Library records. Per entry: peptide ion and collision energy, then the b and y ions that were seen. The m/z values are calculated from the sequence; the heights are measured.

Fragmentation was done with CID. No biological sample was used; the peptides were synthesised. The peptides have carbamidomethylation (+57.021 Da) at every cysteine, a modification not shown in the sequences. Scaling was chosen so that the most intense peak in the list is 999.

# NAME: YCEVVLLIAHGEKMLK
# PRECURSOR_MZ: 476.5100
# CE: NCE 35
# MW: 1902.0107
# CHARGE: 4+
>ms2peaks
147.1128 = 5 "y1"
196.1223 = 1 "y3^2"
235.8036 = 2 "y6^3"
260.1698 = 7 "y4^2"
260.1969 = 7 "y2"
305.1690 = 4 "y8^3"
324.1013 = 33 "b2"
342.8637 = 40 "y9^3"
353.2018 = 12 "y6^2"
380.5583 = 236 "y10^3"
391.2374 = 33 "y3"
418.2531 = 499 "y11^3"
421.7313 = 55 "y7^2"
451.2758 = 43 "y12^3"
453.1439 = 47 "b3"
457.2498 = 465 "y8^2"
484.2986 = 6 "y13^3"
504.9341 = 51 "b13^3"
513.7919 = 999 "y9^2"
519.3323 = 7 "y4"
527.3129 = 43 "y14^3"
548.6143 = 21 "b14^3"
552.2123 = 292 "b4"
570.3339 = 729 "y10^2"
580.6564 = 79 "y15^3"
586.3090 = 17 "b15^3"
599.8181 = 19 "b10^2"
626.8759 = 856 "y11^2"
648.3749 = 11 "y5"
651.2807 = 390 "b5"
676.4102 = 40 "y12^2"
705.3964 = 11 "y6"
725.9443 = 13 "y13^2"
756.8976 = 2 "b13^2"
764.3647 = 254 "b6"
790.4656 = 1 "y14^2"
822.4178 = 1 "b14^2"
842.4553 = 6 "y7"
870.4810 = 1 "y15^2"
877.4488 = 39 "b7"
913.4924 = 3 "y8"

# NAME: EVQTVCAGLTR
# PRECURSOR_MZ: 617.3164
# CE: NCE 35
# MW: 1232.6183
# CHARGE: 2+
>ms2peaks
175.1190 = 3 "y1"
229.1183 = 11 "b2"
259.1583 = 2 "y5^2"
276.1666 = 83 "y2"
339.1736 = 67 "y6^2"
357.1768 = 29 "b3"
388.7078 = 2 "y7^2"
389.2507 = 67 "y3"
439.2317 = 4 "y8^2"
446.2722 = 155 "y4"
458.2245 = 30 "b4"
503.2609 = 195 "y9^2"
517.3093 = 165 "y5"
552.7952 = 7 "y10^2"
557.2930 = 139 "b5"
677.3399 = 999 "y6"
717.3236 = 20 "b6"
776.4083 = 131 "y7"
788.3607 = 31 "b7"
845.3822 = 24 "b8"
877.4560 = 180 "y8"
958.4662 = 26 "b9"
1005.5146 = 54 "y9"
1059.5139 = 11 "b10"
1104.5830 = 1 "y10"

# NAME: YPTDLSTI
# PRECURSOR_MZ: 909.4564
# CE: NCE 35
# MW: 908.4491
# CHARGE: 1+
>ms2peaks
261.1234 = 15 "b2"
320.1816 = 10 "y3"
362.1711 = 103 "b3"
433.2657 = 30 "y4"
477.1980 = 535 "b4"
548.2926 = 16 "y5"
590.2820 = 999 "b5"
649.3403 = 147 "y6"
677.3141 = 484 "b6"
746.3931 = 212 "y7"
778.3618 = 427 "b7"

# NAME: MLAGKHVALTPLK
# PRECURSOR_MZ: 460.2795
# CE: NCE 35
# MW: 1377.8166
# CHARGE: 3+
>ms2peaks
147.1128 = 9 "y1"
179.1284 = 1 "y3^2"
245.1318 = 84 "b2"
251.1463 = 1 "b5^2"
260.1969 = 5 "y2"
286.1943 = 2 "y5^2"
316.1689 = 17 "b3"
319.6758 = 8 "b6^2"
321.7129 = 2 "y6^2"
357.2496 = 25 "y3"
369.2100 = 45 "b7^2"
371.2471 = 24 "y7^2"
373.1904 = 3 "b4"
404.7285 = 24 "b8^2"
439.7766 = 35 "y8^2"
458.2973 = 1 "y4"
501.2854 = 5 "b5"
503.8240 = 12 "y9^2"
511.7944 = 16 "b10^2"
532.3348 = 67 "y10^2"
560.3208 = 11 "b11^2"
567.8533 = 999 "y11^2"
571.3813 = 59 "y5"
616.8629 = 57 "b12^2"
624.3953 = 323 "y12^2"
638.3443 = 16 "b6"
642.4185 = 99 "y6"
737.4127 = 3 "b7"
741.4869 = 23 "y7"
808.4498 = 1 "b8"
878.5458 = 29 "y8"
921.5339 = 1 "b9"
1006.6407 = 1 "y9"
1022.5815 = 2 "b10"
1063.6622 = 1 "y10"
1119.6343 = 1 "b11"
1134.6993 = 1 "y11"

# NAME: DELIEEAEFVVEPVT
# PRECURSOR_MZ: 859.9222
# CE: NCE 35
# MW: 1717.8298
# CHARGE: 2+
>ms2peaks
245.0768 = 3 "b2"
316.1867 = 204 "y3"
358.1609 = 45 "b3"
445.2293 = 359 "y4"
471.2449 = 59 "b4"
544.2977 = 138 "y5"
600.2875 = 56 "b5"
643.3661 = 345 "y6"
729.3301 = 151 "b6"
790.4345 = 307 "y7"
800.3672 = 383 "b7"
919.4771 = 136 "y8"
929.4099 = 324 "b8"
990.5142 = 130 "y9"
1076.4783 = 431 "b9"
1119.5569 = 93 "y10"
1175.5466 = 405 "b10"
1248.5994 = 111 "y11"
1274.6151 = 999 "b11"
1361.6835 = 11 "y12"
1403.6577 = 442 "b12"
1474.7676 = 3 "y13"
1500.7104 = 6 "b13"
1599.7788 = 7 "b14"
1603.8102 = 1 "y14"

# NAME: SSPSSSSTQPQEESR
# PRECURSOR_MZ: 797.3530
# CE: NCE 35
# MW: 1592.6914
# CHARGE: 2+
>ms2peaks
262.1510 = 6 "y2"
272.1241 = 1 "b3"
359.1561 = 4 "b4"
391.1936 = 7 "y3"
437.2067 = 1 "y7^2"
446.1881 = 3 "b5"
520.2361 = 7 "y4"
531.2465 = 1 "y9^2"
533.2202 = 4 "b6"
574.7626 = 1 "y10^2"
618.2786 = 2 "y11^2"
620.2522 = 2 "b7"
648.2947 = 2 "y5"
661.7946 = 1 "y12^2"
710.3210 = 999 "y13^2"
721.2999 = 5 "b8"
745.3475 = 157 "y6"
753.8370 = 5 "y14^2"
849.3585 = 42 "b9"
873.4061 = 24 "y7"
946.4113 = 1 "b10"
974.4537 = 20 "y8"
1061.4858 = 29 "y9"
1074.4698 = 3 "b11"
1148.5178 = 32 "y10"
1203.5125 = 5 "b12"
1235.5498 = 17 "y11"
1322.5819 = 6 "y12"
1332.5551 = 6 "b13"
1419.5870 = 6 "b14"
1419.6346 = 6 "y13"

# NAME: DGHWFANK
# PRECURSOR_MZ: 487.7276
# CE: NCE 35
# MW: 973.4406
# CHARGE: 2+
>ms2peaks
147.1128 = 33 "y1"
173.0557 = 8 "b2"
240.1343 = 6 "y4^2"
248.6006 = 8 "b4^2"
261.1557 = 79 "y2"
310.1146 = 278 "b3"
322.1348 = 8 "b5^2"
332.1928 = 103 "y3"
333.1739 = 35 "y5^2"
357.6534 = 45 "b6^2"
401.7034 = 994 "y6^2"
414.6748 = 19 "b7^2"
430.2141 = 374 "y7^2"
479.2613 = 999 "y4"
496.1939 = 108 "b4"
643.2623 = 169 "b5"
665.3406 = 763 "y5"
714.2994 = 247 "b6"
802.3995 = 19 "y6"
828.3423 = 147 "b7"
859.4210 = 4 "y7"

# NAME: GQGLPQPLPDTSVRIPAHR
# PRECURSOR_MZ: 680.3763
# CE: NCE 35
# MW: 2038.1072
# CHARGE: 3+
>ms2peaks
192.1111 = 1 "y3^2"
243.1088 = 36 "b3"
297.1795 = 1 "y5^2"
312.1779 = 5 "y2"
356.1928 = 82 "b4"
375.2301 = 1 "y6^2"
383.2150 = 1 "y3"
453.2456 = 4 "b5"
468.2803 = 1 "y8^2"
480.2677 = 5 "y4"
518.8041 = 32 "y9^2"
576.3176 = 5 "y10^2"
581.3042 = 27 "b6"
593.3518 = 6 "y5"
624.8440 = 31 "y11^2"
678.3569 = 1 "b7"
723.8886 = 1 "b14^2"
729.9124 = 145 "y13^2"
749.4529 = 4 "y6"
780.4307 = 4 "b15^2"
791.4410 = 7 "b8"
793.9417 = 9 "y14^2"
842.4681 = 999 "y15^2"
848.5213 = 8 "y7"
864.4756 = 4 "b17^2"
888.4938 = 1 "b9"
927.5209 = 81 "y17^2"
933.0051 = 6 "b18^2"
935.5533 = 2 "y8"
991.5502 = 2 "y18^2"
1003.5208 = 7 "b10"
1036.6011 = 3 "y9"
1104.5684 = 1 "b11"
1151.6279 = 1 "y10"
1191.6005 = 1 "b12"
1559.8540 = 1 "b15"
1727.9438 = 1 "b17"

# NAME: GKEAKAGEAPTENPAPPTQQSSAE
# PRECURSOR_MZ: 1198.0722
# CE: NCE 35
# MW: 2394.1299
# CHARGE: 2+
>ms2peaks
386.2034 = 5 "b4"
393.1616 = 1 "y4"
514.2984 = 15 "b5"
521.2202 = 6 "y5"
585.2935 = 15 "b12^2"
585.3355 = 15 "b6"
642.3149 = 6 "b13^2"
642.3569 = 6 "b7"
649.2787 = 5 "y6"
726.3599 = 10 "b15^2"
750.3264 = 4 "y7"
771.3995 = 55 "b8"
774.8863 = 1 "b16^2"
823.4127 = 1 "b17^2"
842.4366 = 138 "b9"
847.3792 = 28 "y8"
873.9365 = 2 "b18^2"
937.9658 = 17 "b19^2"
939.4894 = 13 "b10"
944.4319 = 999 "y9"
1001.9951 = 52 "b20^2"
1005.4742 = 7 "y20^2"
1015.4691 = 27 "y10"
1040.5371 = 29 "b11"
1040.9927 = 29 "y21^2"
1045.5111 = 31 "b21^2"
1089.0271 = 42 "b22^2"
1105.5140 = 9 "y22^2"
1112.5219 = 159 "y11"
1124.5457 = 145 "b23^2"
1169.5615 = 143 "y23^2"
1169.5797 = 143 "b12"
1226.5648 = 76 "y12"
1283.6227 = 180 "b13"
1355.6074 = 8 "y13"
1380.6754 = 15 "b14"
1451.7125 = 697 "b15"
1456.6550 = 6 "y14"
1548.7653 = 28 "b16"
1553.7078 = 133 "y15"
1624.7449 = 63 "y16"
1645.8180 = 3 "b17"
1746.8657 = 11 "b18"
1753.7875 = 2 "y17"
1810.8090 = 21 "y18"
1874.9243 = 19 "b19"
1881.8461 = 14 "y19"

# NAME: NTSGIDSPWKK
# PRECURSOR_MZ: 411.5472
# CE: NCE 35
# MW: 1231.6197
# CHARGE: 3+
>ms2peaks
138.1075 = 3 "y2^2"
147.1128 = 34 "y1"
216.0979 = 213 "b2"
231.1472 = 5 "y3^2"
275.2078 = 20 "y2"
279.6736 = 54 "y4^2"
303.1299 = 12 "b3"
323.1896 = 999 "y5^2"
360.1514 = 5 "b4"
380.7030 = 74 "y6^2"
437.2451 = 29 "y7^2"
461.2871 = 18 "y3"
465.7558 = 165 "y8^2"
473.2354 = 7 "b5"
509.2718 = 953 "y9^2"
543.7643 = 35 "b10^2"
558.3398 = 27 "y4"
559.7957 = 254 "y10^2"
588.2624 = 64 "b6"
645.3719 = 12 "y5"
675.2944 = 22 "b7"
760.3988 = 5 "y6"
772.3472 = 1 "b8"
958.4265 = 2 "b9"
1017.5364 = 1 "y9"

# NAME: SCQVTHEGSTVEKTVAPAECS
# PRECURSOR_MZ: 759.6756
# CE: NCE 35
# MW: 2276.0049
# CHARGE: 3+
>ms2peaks
248.0699 = 4 "b2"
266.0805 = 21 "y2"
357.1554 = 3 "b6^2"
376.1285 = 1 "b3"
395.1231 = 10 "y3"
450.1874 = 3 "b8^2"
466.1602 = 12 "y4"
475.1969 = 4 "b4"
493.7035 = 5 "b9^2"
544.2273 = 5 "b10^2"
546.2555 = 6 "y10^2"
563.2130 = 323 "y5"
576.2446 = 7 "b5"
593.7615 = 10 "b11^2"
634.2501 = 143 "y6"
646.3135 = 6 "y12^2"
658.2828 = 24 "b12^2"
689.8296 = 1 "y13^2"
713.3035 = 27 "b6"
718.3403 = 10 "y14^2"
722.3303 = 35 "b13^2"
733.3185 = 16 "y7"
772.8541 = 10 "b14^2"
822.3883 = 354 "b15^2"
834.3662 = 11 "y8"
842.3461 = 3 "b7"
857.9069 = 999 "b16^2"
899.3676 = 3 "b8"
901.9149 = 3 "y17^2"
906.4332 = 12 "b17^2"
941.9518 = 84 "b18^2"
951.4491 = 1 "y18^2"
962.4612 = 10 "y9"
986.3996 = 8 "b9"
1006.4731 = 298 "b19^2"
1015.4784 = 7 "y19^2"
1086.4884 = 12 "b20^2"
1087.4473 = 10 "b10"
1091.5038 = 14 "y10"
1095.4938 = 2 "y20^2"
1186.5157 = 9 "b11"
1190.5721 = 1 "y11"
1291.6199 = 1 "y12"
1315.5583 = 9 "b12"

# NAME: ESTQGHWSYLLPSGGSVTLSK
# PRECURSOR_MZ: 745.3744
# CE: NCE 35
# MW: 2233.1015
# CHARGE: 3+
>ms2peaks
217.0819 = 1 "b2"
234.1448 = 5 "y2"
274.1761 = 3 "y5^2"
318.1296 = 1 "b3"
320.6379 = 1 "b6^2"
346.2029 = 2 "y7^2"
347.2289 = 8 "y3"
374.7136 = 1 "y8^2"
418.2296 = 1 "y9^2"
446.1881 = 5 "b4"
448.2766 = 19 "y4"
466.7560 = 428 "y10^2"
503.2096 = 4 "b5"
523.2980 = 94 "y11^2"
538.7252 = 25 "b9^2"
547.3450 = 15 "y5"
595.2673 = 165 "b10^2"
634.3770 = 73 "y6"
640.2686 = 9 "b6"
691.3985 = 75 "y7"
700.3357 = 58 "b12^2"
704.8878 = 11 "y14^2"
748.4199 = 18 "y8"
797.9274 = 6 "y15^2"
835.4520 = 84 "y9"
866.4568 = 8 "y16^2"
893.9234 = 15 "b17^2"
894.9676 = 18 "y17^2"
913.3799 = 11 "b8"
932.5048 = 999 "y10"
958.9969 = 7 "y18^2"
1044.5052 = 37 "b20^2"
1045.5887 = 47 "y11"
1053.0367 = 5 "y20^2"
1076.4432 = 18 "b9"
1158.6729 = 8 "y12"
1189.5272 = 84 "b10"
1302.6113 = 215 "b11"
1594.8475 = 1 "y15"